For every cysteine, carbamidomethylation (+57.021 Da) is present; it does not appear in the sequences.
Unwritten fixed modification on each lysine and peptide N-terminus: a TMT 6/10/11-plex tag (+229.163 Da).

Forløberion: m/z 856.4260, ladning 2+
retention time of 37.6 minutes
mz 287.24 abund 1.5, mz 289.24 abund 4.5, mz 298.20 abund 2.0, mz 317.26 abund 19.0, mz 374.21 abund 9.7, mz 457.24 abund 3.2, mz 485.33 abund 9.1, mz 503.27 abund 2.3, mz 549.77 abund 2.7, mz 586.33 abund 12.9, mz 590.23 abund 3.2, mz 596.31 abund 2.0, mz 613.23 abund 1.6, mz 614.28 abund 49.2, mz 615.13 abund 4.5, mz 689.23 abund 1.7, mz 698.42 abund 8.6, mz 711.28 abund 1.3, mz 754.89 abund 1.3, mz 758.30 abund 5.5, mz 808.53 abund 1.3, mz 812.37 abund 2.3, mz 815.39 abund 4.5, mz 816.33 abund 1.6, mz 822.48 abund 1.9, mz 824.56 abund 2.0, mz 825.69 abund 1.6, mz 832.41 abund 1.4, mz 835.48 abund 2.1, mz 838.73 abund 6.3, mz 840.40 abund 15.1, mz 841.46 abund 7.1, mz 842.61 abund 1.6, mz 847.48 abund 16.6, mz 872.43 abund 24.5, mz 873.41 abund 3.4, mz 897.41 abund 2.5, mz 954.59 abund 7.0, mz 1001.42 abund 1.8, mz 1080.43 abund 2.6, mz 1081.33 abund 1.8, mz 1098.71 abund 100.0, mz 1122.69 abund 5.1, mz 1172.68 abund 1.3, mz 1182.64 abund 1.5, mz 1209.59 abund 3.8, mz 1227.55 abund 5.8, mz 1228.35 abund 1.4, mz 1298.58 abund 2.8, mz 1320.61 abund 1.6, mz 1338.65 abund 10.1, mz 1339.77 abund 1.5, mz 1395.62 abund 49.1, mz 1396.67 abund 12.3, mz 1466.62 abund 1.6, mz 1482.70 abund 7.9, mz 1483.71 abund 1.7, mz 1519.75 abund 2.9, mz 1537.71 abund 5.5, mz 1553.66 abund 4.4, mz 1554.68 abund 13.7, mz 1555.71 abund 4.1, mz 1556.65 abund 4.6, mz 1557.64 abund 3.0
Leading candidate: SPAEPEGGPASEGAAR (99%)
Modifications: only the fixed ones
Molecular formula: C68[13C]4H115N20[15N]O27
Bonds covered: 11 of 15
Protein match: Macrophage colony-stimulating factor 1 (CSF1, P09603)
Location: 451-466
Measured neutral mass: 1710.837 Da
Order taken from the database: P5-E6, P9-A10, G13-A15
Fragment assignments:
y12 1098.71
b4 or y13++ 614.28
y15 1395.62
y10 872.43
y3 or b1 317.26
precursor-H2O++ 847.48
b6 840.40
a4 586.33
y15 isotope 1396.67
b12 1338.65
y4 374.21
b3 485.33
y15++ 698.42
b6 isotope 841.46
b8 954.59
y13 1227.55
b15 1537.71
y8 758.30
b10 1122.69
a1 289.24
y9 815.39
y10 isotope 873.41
y6 590.23
a3 457.24
b15-H2O 1519.75
y14 1298.58
y12++ 549.77
y12-H2O 1080.43
b7 897.41
a6 812.37
y5 503.27
b4-H2O 596.31
y12-H2O isotope 1081.33
b12-H2O 1320.61
y9 isotope 816.33
b12 isotope 1339.77
y13 isotope 1228.35

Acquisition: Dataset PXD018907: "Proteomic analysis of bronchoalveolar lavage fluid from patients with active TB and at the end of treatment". Species: Homo sapiens. Sample conditions: material: bronchoalveolar lavage fluid supernatant; mixed groups: active TB pretreatment and end of treatment in one TMT set; extract: albumin and IgG depleted, C18 StageTip fractionated peptides; fraction: fraction 1. The enzyme used for digestion was trypsin. The instrument was Orbitrap Fusion Lumos, and the fragmentation method was CID. Expect fragment mass errors of up to 0.5 m/z.